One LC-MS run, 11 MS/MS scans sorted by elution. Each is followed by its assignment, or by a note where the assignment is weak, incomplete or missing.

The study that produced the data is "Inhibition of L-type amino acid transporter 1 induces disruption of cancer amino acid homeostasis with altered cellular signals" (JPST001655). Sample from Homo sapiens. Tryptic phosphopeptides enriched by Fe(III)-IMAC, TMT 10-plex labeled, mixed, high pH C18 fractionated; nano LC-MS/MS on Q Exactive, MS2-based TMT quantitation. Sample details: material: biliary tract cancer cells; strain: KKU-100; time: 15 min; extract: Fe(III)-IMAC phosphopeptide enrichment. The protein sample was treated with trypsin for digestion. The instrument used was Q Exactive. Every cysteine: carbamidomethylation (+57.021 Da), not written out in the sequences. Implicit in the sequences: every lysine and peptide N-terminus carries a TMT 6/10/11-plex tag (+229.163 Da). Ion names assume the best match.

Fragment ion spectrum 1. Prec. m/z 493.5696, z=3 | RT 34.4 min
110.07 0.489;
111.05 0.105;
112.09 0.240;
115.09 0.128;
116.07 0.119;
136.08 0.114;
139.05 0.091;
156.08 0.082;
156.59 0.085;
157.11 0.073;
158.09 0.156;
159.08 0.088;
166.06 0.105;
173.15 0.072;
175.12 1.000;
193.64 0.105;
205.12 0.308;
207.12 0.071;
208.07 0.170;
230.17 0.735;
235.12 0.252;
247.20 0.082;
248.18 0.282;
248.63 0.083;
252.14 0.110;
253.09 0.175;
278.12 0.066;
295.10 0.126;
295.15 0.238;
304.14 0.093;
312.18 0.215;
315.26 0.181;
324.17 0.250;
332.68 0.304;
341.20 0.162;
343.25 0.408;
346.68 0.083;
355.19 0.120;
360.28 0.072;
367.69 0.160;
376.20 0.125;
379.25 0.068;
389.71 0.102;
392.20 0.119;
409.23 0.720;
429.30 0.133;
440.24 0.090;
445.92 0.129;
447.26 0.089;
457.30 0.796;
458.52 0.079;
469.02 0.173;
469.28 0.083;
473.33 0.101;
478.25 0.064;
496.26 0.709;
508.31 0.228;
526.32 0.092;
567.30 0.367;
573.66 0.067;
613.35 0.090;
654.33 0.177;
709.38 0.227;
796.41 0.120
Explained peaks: imm H at 110.07 | imm R-NH3 at 112.09 | y2++ at 156.59 | y1-H2O at 157.11 | y1-NH3 at 158.09 | int(SA) at 159.08 | y1 at 175.12 | y3++ at 205.12 | int(PH-CO) at 207.12 | whole tag at 230.17 | int(PH) at 235.12 | y4++ at 248.63 | y2-NH3 at 295.15 | y2 at 312.18 | a1 at 315.26 | b1 at 343.25 | y3-NH3 at 392.20 | y3 at 409.23 | a2 at 429.30 | b2 at 457.30 | y4-H2O at 478.25 | y4 at 496.26 | b3-H3PO4 at 526.32 | y5 at 567.30 | b4-H3PO4 at 613.35 | y6 at 654.33
Proposed sequence: LNS[Phospho]SNSASPHR
Estimated confidence: tentative
Lower-ranked matches: LNSS[Phospho]NSASPHR, tentative
Same sequence; the site is what is uncertain.

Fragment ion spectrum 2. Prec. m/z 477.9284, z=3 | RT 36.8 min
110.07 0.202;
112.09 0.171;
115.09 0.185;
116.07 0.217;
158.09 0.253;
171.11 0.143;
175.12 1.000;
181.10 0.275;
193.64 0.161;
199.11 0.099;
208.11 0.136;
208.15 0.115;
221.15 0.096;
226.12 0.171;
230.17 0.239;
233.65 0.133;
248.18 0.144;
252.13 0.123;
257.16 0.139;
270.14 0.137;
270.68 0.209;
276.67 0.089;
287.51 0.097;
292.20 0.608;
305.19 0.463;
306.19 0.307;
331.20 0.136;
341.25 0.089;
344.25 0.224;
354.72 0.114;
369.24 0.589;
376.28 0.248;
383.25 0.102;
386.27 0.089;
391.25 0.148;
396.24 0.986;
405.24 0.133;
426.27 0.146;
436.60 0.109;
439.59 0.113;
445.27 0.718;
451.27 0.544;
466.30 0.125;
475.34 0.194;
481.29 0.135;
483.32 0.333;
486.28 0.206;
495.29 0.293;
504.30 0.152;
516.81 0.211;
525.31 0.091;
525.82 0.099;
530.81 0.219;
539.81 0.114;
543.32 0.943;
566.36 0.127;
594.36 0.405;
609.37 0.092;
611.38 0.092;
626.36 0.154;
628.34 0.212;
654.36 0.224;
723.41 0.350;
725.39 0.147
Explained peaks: imm R-NH3 at 112.09 | y1-NH3 at 158.09 | int(AV) at 171.11 | y1 at 175.12 | int(PT-H2O) at 181.10 | b1++ at 193.64 | int(PT) at 199.11 | int(PQ) at 226.12 | whole tag at 230.17 | b2-NH3++ at 233.65 | int(PTA-H2O) at 252.13 | y2-NH3 at 257.16 | int(PTA) at 270.14 | b3++ at 306.19 | b4++ at 354.72 | b1 at 386.27 | b5-H3PO4++ at 396.24 | precursor-H3PO4+++ at 445.27 | b2-NH3 at 466.30 | b2 at 483.32 | b7-H3PO4++ at 495.29 | y5-H2O at 525.31 | b8-H3PO4++ at 530.81 | y5 at 543.32 | b3-NH3 at 594.36 | b3 at 611.38 | y6-H3PO4 at 626.36 | y7-H3PO4 at 723.41
Proposed sequence: RPQPT[Phospho]PTAVR
Estimated confidence: firm

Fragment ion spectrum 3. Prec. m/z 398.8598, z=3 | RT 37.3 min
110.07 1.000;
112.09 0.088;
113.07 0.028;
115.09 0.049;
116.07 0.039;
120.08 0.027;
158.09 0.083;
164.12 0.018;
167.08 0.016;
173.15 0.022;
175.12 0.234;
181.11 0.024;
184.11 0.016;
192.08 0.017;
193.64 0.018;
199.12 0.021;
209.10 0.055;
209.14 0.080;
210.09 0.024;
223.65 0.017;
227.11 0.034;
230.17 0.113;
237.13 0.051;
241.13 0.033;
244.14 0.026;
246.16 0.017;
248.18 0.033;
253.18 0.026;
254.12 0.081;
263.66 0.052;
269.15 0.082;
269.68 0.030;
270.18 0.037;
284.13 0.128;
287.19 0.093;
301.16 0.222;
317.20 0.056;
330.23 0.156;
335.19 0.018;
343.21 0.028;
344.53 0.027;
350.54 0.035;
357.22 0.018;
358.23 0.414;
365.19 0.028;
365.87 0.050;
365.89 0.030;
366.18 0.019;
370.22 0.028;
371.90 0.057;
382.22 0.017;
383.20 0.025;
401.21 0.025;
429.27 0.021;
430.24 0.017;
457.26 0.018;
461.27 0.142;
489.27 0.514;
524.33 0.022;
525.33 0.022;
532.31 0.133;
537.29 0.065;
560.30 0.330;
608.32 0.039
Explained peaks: imm H at 110.07 | imm R-NH3 at 112.09 | y1-NH3 at 158.09 | y1 at 175.12 | int(AH-CO) at 181.11 | int(AH) at 209.10 | int(HV-CO) at 209.14 | whole tag at 230.17 | int(HV) at 237.13 | y2-H3PO4 at 244.14 | y5-H3PO4++ at 269.15 | b1 at 287.19 | y3-H3PO4 at 301.16 | a2 at 330.23 | b2 at 358.23 | int(AHVG) at 365.19 | a3 at 461.27 | b3 at 489.27 | a4 at 532.31 | y5-H3PO4 at 537.29 | b4 at 560.30 | y6-H3PO4 at 608.32
Proposed sequence: GAMAHVGS[Phospho]R
Estimated confidence: firm

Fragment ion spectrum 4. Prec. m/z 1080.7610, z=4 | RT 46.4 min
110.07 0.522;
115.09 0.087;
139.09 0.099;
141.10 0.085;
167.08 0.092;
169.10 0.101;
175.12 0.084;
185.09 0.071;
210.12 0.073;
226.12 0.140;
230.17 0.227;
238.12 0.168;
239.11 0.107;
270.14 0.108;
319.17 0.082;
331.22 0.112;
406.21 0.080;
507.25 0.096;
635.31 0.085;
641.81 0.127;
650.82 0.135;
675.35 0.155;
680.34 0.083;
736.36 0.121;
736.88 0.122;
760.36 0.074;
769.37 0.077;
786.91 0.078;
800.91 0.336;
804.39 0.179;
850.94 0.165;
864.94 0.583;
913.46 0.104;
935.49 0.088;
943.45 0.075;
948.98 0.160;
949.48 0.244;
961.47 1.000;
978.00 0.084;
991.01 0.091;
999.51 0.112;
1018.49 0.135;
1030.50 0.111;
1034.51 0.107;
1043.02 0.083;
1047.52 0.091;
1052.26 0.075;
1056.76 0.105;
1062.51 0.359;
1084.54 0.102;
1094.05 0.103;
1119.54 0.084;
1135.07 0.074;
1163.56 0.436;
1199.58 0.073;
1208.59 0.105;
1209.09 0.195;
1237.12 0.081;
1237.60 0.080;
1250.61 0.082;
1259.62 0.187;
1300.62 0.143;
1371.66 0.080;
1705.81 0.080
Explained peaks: imm H at 110.07 | int(PA-CO) at 141.10 | int(PA) at 169.10 | y1 at 175.12 | int(PQ) at 226.12 | whole tag at 230.17 | int(HT) at 239.11 | int(PAT) at 270.14 | y3 at 319.17 | b1 at 331.22 | y5 at 507.25 | y6 at 635.31 | y12-H2O++ at 641.81 | y12++ at 650.82 | b4 at 675.35 | b10++ at 680.34 | y7 at 736.36 | b11++ at 736.88 | y15-H3PO4++ at 769.37 | b12++ at 800.91 | b5 at 804.39 | b13++ at 864.94 | b14++ at 913.46 | y9-H2O at 943.45 | b15++ at 948.98 | b15++ 13C at 949.48 | y9 at 961.47 | b16++ at 999.51 | b7-NH3 at 1030.50 | b17-NH3++ at 1034.51 | b17++ at 1043.02 | b7 at 1047.52 | y10 at 1062.51 | b18-H2O++ at 1084.54 | b19-H2O++ at 1135.07 | y11 at 1163.56 | b20-H2O++ at 1199.58 | b20++ at 1208.59 | b20++ 13C at 1209.09 | b21-NH3++ at 1250.61 | y12 at 1300.62 | y13 at 1371.66 | y17-H3PO4 at 1705.81
Proposed sequence: TQSEESRPQSLQQPATSTTETPAS[Phospho]PAHTTPQTQSTSGR
Estimated confidence: good
Lower-ranked matches: TQSEESRPQSLQQPATST[Phospho]TETPASPAHTTPQTQSTSGR, speculative; TQSEESRPQSLQQPATSTTET[Phospho]PASPAHTTPQTQSTSGR, speculative
Same sequence; the site is what is uncertain.

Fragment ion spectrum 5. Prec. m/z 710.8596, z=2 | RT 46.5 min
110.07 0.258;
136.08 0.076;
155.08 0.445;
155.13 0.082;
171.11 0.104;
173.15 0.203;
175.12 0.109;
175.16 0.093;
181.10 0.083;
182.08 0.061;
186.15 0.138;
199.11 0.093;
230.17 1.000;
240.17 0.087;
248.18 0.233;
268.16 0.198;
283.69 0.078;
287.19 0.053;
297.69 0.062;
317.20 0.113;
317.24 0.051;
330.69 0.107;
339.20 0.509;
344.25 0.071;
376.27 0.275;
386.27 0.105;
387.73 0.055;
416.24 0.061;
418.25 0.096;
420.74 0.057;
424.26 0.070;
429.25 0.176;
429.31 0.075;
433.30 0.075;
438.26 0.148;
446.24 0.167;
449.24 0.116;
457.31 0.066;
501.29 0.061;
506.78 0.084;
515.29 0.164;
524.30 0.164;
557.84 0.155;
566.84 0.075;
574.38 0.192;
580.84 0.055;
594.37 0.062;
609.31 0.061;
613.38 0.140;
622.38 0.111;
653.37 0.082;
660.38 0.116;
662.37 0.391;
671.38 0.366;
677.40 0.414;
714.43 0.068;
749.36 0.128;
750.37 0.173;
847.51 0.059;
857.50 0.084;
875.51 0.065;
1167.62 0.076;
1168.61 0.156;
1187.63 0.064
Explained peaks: imm Y at 136.08 | whole tag at 230.17 | b1 at 317.20 | y1 at 376.27 | a2 at 418.25 | b2 at 446.24 | y3 at 574.38 | b3 at 609.31 | y5-H3PO4 at 714.43 | b5-H3PO4 at 749.36
Proposed sequence: SEYGT[Phospho]PTK
Estimated confidence: good

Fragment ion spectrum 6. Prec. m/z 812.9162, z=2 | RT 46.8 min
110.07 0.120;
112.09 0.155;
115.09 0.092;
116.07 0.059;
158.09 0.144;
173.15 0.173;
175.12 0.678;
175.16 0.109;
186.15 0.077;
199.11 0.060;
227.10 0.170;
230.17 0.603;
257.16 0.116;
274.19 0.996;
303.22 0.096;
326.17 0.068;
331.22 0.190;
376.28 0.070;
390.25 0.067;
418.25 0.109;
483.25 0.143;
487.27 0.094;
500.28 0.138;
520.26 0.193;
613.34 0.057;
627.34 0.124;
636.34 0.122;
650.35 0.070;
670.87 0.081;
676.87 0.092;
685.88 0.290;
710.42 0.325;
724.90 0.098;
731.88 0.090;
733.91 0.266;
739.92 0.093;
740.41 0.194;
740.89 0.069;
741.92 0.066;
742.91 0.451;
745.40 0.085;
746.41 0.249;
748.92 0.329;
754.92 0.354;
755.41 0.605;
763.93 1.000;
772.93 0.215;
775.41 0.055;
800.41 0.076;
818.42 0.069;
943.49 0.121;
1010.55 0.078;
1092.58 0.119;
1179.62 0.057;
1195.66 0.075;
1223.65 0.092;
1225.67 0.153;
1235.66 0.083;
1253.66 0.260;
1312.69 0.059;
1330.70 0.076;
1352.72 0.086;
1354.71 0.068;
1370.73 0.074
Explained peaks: imm R-NH3 at 112.09 | y1-NH3 at 158.09 | y1 at 175.12 | whole tag at 230.17 | y2-NH3 at 257.16 | y2 at 274.19 | a1 at 303.22 | int(PEV) at 326.17 | b1 at 331.22 | a2 at 390.25 | b2 at 418.25 | y4-NH3 at 483.25 | b3-H3PO4 at 487.27 | y4 at 500.28 | b10-H3PO4++ at 627.34 | b11-H3PO4++ at 676.87 | y6 at 710.42 | precursor-H3PO4++ at 763.93 | b10-H3PO4 at 1253.66
Proposed sequence: TSS[Phospho]SSRPLPEVR
Estimated confidence: tentative
Lower-ranked matches: TSSS[Phospho]SRPLPEVR, speculative; TSSSS[Phospho]RPLPEVR, speculative
Same sequence; the site is what is uncertain.

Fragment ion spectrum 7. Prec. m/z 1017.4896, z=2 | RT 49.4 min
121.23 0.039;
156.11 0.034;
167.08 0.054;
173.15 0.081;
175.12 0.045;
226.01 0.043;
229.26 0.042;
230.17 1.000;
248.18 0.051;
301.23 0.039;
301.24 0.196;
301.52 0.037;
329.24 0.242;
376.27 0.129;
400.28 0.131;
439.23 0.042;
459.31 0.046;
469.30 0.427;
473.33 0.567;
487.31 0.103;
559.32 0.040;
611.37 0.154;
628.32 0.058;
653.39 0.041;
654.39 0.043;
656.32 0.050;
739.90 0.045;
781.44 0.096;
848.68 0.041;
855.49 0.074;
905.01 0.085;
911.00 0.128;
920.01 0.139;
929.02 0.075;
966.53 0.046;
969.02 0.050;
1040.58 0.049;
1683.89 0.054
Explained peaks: whole tag at 230.17 | a1 at 301.24 | b1 at 329.24 | y1 at 376.27 | b2 at 400.28 | b3-H3PO4 at 469.30 | y2 at 473.33 | b5-H3PO4 at 653.39 | b6-H3PO4 at 781.44 | b8-H3PO4 at 966.53
Proposed sequence: VAS[Phospho]PSQGQVGSSS[Phospho]PK
Estimated confidence: speculative
Lower-ranked matches: VASPS[Phospho]QGQVGSSS[Phospho]PK, speculative; VAS[Phospho]PSQGQVGS[Phospho]SSPK, speculative; VASPS[Phospho]QGQVGS[Phospho]SSPK, speculative
Same sequence; the site is what is uncertain.

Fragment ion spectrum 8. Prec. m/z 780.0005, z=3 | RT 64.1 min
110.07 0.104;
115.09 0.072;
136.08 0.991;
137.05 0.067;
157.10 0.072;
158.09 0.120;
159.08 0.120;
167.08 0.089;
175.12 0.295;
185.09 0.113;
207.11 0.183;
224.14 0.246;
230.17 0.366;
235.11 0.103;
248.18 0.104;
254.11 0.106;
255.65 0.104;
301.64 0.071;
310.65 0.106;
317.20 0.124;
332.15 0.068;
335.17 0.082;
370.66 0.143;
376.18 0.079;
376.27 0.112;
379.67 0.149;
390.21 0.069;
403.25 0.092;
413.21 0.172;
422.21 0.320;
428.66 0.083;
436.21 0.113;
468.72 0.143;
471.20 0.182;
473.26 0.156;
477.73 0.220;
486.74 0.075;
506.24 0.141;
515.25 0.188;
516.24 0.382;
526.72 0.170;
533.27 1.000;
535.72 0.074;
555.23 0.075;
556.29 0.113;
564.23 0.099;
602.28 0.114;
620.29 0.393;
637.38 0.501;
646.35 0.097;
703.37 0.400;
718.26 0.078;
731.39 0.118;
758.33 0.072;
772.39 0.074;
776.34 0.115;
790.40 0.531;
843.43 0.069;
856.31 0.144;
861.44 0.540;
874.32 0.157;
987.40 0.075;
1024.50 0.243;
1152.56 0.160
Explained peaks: imm Y at 136.08 | int(PS-CO) at 157.10 | y1-NH3 at 158.09 | int(TG) at 159.08 | int(PS-H2O) at 167.08 | y1 at 175.12 | int(PS) at 185.09 | int(AY-CO) at 207.11 | whole tag at 230.17 | int(AY) at 235.11 | b1 at 317.20 | y3-NH3 at 332.15 | y9-H2O++ at 422.21 | y4 at 436.21 | y5-H2O at 515.25 | y5-NH3 at 516.24 | y5 at 533.27 | b4-H3PO4 at 620.29 | y6 at 646.35 | y7 at 703.37 | b4 at 718.26 | y8-H2O at 772.39 | y8 at 790.40 | y9-H2O at 843.43 | y9 at 861.44 | b6-H3PO4 at 874.32 | b7-H3PO4 at 987.40 | y10 at 1024.50 | y12 at 1152.56
Proposed sequence: SS[Phospho]SM[Oxidation]SS[Phospho]LTGAYASGIPSSSR
Estimated confidence: speculative
Lower-ranked matches: SSS[Phospho]M[Oxidation]SS[Phospho]LTGAYASGIPSSSR, speculative; SS[Phospho]SM[Oxidation]S[Phospho]SLTGAYASGIPSSSR, speculative; SSS[Phospho]M[Oxidation]S[Phospho]SLTGAYASGIPSSSR, speculative
Same sequence; the site is what is uncertain.

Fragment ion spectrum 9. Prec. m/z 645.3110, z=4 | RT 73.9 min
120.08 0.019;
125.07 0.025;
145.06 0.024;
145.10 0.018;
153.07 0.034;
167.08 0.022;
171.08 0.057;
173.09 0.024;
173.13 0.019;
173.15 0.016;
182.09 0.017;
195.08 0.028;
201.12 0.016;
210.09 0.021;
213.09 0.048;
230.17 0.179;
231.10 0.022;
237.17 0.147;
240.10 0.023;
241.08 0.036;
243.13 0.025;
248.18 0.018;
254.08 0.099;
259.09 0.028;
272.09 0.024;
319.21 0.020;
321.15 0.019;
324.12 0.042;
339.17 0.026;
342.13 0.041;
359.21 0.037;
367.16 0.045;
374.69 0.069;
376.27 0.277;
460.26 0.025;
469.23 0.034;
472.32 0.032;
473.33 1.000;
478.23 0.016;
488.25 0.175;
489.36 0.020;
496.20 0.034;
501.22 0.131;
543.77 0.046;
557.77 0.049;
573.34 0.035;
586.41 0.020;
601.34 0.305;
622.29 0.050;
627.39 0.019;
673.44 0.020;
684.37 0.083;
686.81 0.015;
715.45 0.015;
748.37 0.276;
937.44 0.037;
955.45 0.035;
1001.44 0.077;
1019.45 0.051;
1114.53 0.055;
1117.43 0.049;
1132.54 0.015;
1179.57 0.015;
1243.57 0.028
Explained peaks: int(GS) at 145.06 | int(TA-CO) at 145.10 | int(TA) at 173.09 | int(SI-CO) at 173.13 | int(SI) at 201.12 | int(ET-H2O) at 213.09 | whole tag at 230.17 | int(ET) at 231.10 | y2++ at 237.17 | int(EE-H2O) at 241.08 | int(EL) at 243.13 | int(EE) at 259.09 | b1 at 359.21 | y1 at 376.27 | a2 at 460.26 | y2 at 473.33 | b2 at 488.25 | a3 at 573.34 | y3 at 586.41 | b3 at 601.34 | y4 at 673.44 | b4-CH4SO at 684.37 | b4 at 748.37 | b7-H3PO4 at 1019.45 | b7 at 1117.43 | b8-H3PO4 at 1132.54
Proposed sequence: EELM[Oxidation]S[Phospho]SDLEETAGSTSIPK
Estimated confidence: tentative
Lower-ranked matches: EELM[Oxidation]SS[Phospho]DLEETAGSTSIPK, tentative
Same sequence; the site is what is uncertain.

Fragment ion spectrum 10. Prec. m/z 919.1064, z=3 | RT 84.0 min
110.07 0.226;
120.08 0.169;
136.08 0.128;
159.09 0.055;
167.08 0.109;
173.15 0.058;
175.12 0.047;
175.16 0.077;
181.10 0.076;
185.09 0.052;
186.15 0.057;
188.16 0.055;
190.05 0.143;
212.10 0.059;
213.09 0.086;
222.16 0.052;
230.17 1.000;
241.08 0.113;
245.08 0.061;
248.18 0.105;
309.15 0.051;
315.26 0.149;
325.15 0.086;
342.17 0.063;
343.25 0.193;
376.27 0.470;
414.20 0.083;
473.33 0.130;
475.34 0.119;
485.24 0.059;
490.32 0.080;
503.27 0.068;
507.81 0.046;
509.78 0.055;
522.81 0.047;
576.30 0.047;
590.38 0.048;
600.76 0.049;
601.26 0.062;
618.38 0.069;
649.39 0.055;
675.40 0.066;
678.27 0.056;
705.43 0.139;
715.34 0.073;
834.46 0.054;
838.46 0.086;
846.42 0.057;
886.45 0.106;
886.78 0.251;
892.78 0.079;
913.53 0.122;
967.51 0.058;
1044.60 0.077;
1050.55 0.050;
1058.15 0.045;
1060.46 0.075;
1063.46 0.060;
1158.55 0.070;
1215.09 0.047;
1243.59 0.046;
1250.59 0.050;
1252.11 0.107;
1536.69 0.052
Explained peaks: imm F at 120.08 | imm Y at 136.08 | whole tag at 230.17 | a1 at 315.26 | b1 at 343.25 | y1 at 376.27 | b2 at 490.32 | a3 at 590.38 | b3 at 618.38 | b4 at 675.40 | y4 at 705.43 | b5 at 838.46 | precursor-H3PO4+++ at 886.45 | precursor-H3PO4+++ 13C at 886.78 | b6 at 967.51 | b7-H3PO4 at 1050.55 | y15-H2O++ at 1060.46
Proposed sequence: LFQGYET[Phospho]EEREETELSEK
Estimated confidence: tentative
Lower-ranked matches: LFQGYETEEREET[Phospho]ELSEK, tentative
Same sequence; the site is what is uncertain.

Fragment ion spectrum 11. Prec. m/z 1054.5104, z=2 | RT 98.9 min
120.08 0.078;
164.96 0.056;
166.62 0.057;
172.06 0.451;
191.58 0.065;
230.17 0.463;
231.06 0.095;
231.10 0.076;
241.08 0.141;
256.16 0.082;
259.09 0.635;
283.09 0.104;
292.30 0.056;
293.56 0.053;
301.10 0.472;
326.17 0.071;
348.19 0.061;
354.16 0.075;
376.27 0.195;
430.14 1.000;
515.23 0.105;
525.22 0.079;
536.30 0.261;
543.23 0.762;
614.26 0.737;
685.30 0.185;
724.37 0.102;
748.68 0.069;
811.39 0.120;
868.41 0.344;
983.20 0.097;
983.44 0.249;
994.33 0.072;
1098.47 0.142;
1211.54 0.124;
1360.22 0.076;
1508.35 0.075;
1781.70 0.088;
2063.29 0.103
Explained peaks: whole tag at 230.17 | y1 at 376.27 | b6 at 983.44 | b7 at 1098.47 | b8 at 1211.54
Proposed sequence: IS[Phospho]MQDVDLSLGS[Phospho]PK
Estimated confidence: good